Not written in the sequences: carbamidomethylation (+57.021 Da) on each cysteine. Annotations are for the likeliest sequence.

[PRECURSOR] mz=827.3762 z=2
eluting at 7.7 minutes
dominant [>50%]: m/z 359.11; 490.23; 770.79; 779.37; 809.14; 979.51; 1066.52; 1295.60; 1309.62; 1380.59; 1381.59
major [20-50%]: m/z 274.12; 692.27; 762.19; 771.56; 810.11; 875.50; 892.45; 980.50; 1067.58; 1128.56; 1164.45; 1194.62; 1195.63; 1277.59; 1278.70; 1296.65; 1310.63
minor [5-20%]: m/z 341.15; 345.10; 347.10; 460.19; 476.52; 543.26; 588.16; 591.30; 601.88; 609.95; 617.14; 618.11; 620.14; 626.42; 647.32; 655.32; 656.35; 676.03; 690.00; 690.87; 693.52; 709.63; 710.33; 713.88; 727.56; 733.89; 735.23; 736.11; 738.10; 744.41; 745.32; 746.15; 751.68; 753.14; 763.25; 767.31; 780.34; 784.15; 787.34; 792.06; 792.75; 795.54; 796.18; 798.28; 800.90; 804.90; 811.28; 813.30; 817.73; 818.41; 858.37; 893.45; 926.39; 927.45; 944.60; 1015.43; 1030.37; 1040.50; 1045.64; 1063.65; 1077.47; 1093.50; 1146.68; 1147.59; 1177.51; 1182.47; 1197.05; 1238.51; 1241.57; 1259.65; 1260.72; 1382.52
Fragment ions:
y_3 +PDK 359.11
y_4 +M 490.23
y_5 +T 591.30
y_6 +T 692.27
y_7 +S 779.37
y_8 +L 892.45
y_9 +S 979.51
y_10 +S 1066.52
y_11 +Q 1194.62
y_12 +D 1309.62
y_12++ 655.32
y_13 +A 1380.59
y_13++ 690.87
y_14++ +C 770.79
b_2 +IC 274.12
b_3 +A 345.10
b_4 +D 460.19
b_5 +Q 588.16
b_11 1164.45
b_12 +M 1295.60
y_3-H2O 341.15
y_11-NH3 1177.51
b_8-NH3 858.37
b_11-NH3 1147.59
b_12-H2O 1277.59
a_6 647.32
b_8 or y_8-NH3 875.50
precursor-H2O++ 818.41
y_7 isotope 780.34
y_8 isotope 893.45
y_9 isotope 980.50
y_10 isotope 1067.58
y_11 isotope 1195.63
b_12-H2O isotope 1278.70
b_12 isotope 1296.65
y_12 isotope 1310.63
y_13 isotope 1381.59
Putative peptide: ICADQSSLSTTMPDK
Estimated probability: 99%
Elemental formula: C66H112N18O27S2; Calculated monoisotopic mass: 1652.7386 Da; Precursor error: -0.4 ppm; Intensity explained: 63%; Bonds covered: 12 of 14; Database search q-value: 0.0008; Protein match: Tip-associated protein (Nxf3, Q4ZGD9); Residues: 252-266; Organism: Mus musculus; Precursor neutral mass: 1652.738 Da; Order taken from the database: P13-K15

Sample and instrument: The sample was prepared from Mus musculus. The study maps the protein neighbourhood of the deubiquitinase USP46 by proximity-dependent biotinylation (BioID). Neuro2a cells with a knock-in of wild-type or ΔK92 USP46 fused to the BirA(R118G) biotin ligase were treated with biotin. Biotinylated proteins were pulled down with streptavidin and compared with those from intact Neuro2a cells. The sample: strain: Neuro2a; material: cells; treatment: biotin; extract: streptavidin pull-down, SDS-PAGE gel slice, in-gel trypsin digest; method: nanoLC C18, LTQ-Orbitrap Velos Pro, data-dependent CID. Enzyme: trypsin. The fragment scans are low resolution (about ±0.5 m/z).